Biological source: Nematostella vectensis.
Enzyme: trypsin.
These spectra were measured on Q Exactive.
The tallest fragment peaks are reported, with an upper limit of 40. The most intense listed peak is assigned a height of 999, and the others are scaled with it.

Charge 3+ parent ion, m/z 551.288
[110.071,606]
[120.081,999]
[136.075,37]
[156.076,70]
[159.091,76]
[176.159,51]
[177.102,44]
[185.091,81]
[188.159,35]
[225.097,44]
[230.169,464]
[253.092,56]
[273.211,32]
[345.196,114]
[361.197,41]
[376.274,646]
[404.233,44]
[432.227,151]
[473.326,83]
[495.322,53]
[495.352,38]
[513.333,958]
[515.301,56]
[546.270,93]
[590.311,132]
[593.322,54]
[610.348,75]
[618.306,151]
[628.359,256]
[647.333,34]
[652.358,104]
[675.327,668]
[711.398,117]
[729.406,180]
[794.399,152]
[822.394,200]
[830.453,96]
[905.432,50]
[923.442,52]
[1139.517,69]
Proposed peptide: (+229.16)-DSWGFTTDHK(+229.16)
ID confidence: near certain, 99%
Modifications: a TMT 6/10/11-plex tag on the N-terminus and a TMT 6/10/11-plex tag on K10
Elemental formula: C69[13C]8H112N16[15N]2O22
Intensity explained: 89%
Cleavages seen: 9 of 9
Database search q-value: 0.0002
Source protein: Uncharacterized protein (NEMVEDRAFT_v1g243682, A7S917)
Species: Nematostella vectensis
Observed mass: 1650.842 Da
Peaks accounted for:
immonium F: 120.081
y2: 513.333
b4: 675.327
y1: 376.274
immonium H: 110.071
cleaved tag: 230.169
y3: 628.359
b5: 822.394
y4: 729.406
a5: 794.399
b2: 432.227
b3: 618.306
a3: 590.311
y4-18: 711.398
b1: 345.196
y5: 830.453
immonium W: 159.091
y3-18: 610.348
b8: 1139.517
DH internal: 253.092
y2-18: 495.322
b6: 923.442
b6-18: 905.432
DH-28 internal: 225.097
a2: 404.233
a4: 647.333